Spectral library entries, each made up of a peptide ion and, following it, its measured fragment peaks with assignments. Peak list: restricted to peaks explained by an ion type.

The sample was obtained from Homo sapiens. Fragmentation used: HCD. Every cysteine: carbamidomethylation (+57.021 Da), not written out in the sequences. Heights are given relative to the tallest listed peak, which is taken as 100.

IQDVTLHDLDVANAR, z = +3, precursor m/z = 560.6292
110.072 = 18 = imm(H)
158.093 = 13 = y1-NH3
175.119 = 58 = y1
225.125 = 12 = b2-NH3
242.151 = 23 = b2
360.201 = 15 = y3
431.235 = 17 = y4
505.756 = 57 = y9^2
530.307 = 60 = y5
645.335 = 15 = y6
758.417 = 59 = y7
873.439 = 100 = y8
1010.501 = 68 = y9
Estimated confidence: almost certain, 99%

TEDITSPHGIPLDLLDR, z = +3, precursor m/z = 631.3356
110.072 = 8 = imm(H)
158.093 = 3 = y1-NH3
175.120 = 88 = y1
185.093 = 10 = int(SP)
195.089 = 4 = int(HG)
201.124 = 32 = int(DI-CO)
203.103 = 65 = a2
229.119 = 25 = int(DI)
231.098 = 35 = b2
235.120 = 19 = int(PH)
245.077 = 3 = int(ED)
273.120 = 9 = y2-NH3
292.141 = 7 = int(PHG)
328.115 = 4 = b3-H2O
346.126 = 26 = b3
386.204 = 11 = y3-NH3
405.225 = 4 = int(PHGI)
516.316 = 85 = y4
574.823 = 13 = y10^2
623.350 = 11 = y11^2
717.396 = 7 = y13^2
823.475 = 4 = y7-H2O
831.449 = 20 = y15^2
841.480 = 100 = y7
954.563 = 8 = y8
1011.589 = 38 = y9
1148.651 = 8 = y10
1245.698 = 14 = y11
Estimated confidence: highly likely, 90%